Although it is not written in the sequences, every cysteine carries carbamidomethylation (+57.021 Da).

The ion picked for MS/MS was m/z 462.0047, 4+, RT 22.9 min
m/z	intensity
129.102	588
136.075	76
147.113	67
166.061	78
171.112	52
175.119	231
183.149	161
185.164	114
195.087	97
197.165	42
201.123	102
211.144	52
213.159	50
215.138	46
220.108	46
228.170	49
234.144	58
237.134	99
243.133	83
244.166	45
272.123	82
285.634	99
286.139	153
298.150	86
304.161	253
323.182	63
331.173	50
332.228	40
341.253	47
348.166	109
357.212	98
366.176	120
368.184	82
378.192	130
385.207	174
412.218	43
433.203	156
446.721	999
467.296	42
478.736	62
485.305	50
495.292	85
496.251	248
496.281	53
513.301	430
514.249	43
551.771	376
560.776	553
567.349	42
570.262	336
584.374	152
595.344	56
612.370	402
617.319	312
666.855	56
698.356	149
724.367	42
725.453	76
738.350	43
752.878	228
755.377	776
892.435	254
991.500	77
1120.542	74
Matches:
1) KVLGDVIEVHGKHEER - very high
Modifications: none
Formula: C80H133N25O25
Explained intensity: 82%
Bond coverage: 14 of 15
Protein match: Alpha-crystallin B chain (CRYAB, P02511)
Measured neutral mass: 1843.990 Da
Order not fixed by the main ion series: K1-V2
Fragment matches: int(LG) (171.112) | y1+ (175.119) | int(VL-CO) (185.164) | int(HG) (195.087) | b2-NH3+ (211.144) | int(VL) (213.159) | int(IE-CO) (215.138) | b2+ (228.170) | int(VH) (237.134) | int(IE) (243.133) | int(GDV) (272.123) | y4++ (285.634) | int(LGD) (286.139) | y7+++ (298.150) | y2+ (304.161) | int(HGK) (323.182) | y8+++ (331.173) | b3+ (341.253) | int(EVH-H2O) (348.166) | int(EVH) (366.176) | y6++ (378.192) | int(VLGD) (385.207) | y3+ (433.203) | y7++ (446.721) | a5+ (485.305) | b5-H2O+ (495.292) | y8++ (496.251) | b5+ (513.301) | y9-H2O++ (551.771) | y9++ (560.776) | y4+ (570.262) | a6+ (584.374) | b6-NH3+ (595.344) | b6+ (612.370) | y10++ (617.319) | y11++ (666.855) | y5+ (698.356) | y12++ (724.367) | b7+ (725.453) | y6-NH3+ (738.350) | y13++ (752.878) | y6+ (755.377) | y7+ (892.435) | y8+ (991.500) | y9+ (1120.542)

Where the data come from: The sample comes from Homo sapiens. Sample conditions: clinical group: histologically normal; time: fetal; material: heart; extract: basic reversed-phase peptide fractionation; method: basic reversed-phase fractionation, LTQ Orbitrap Elite; fraction: 19. Frag. method: HCD.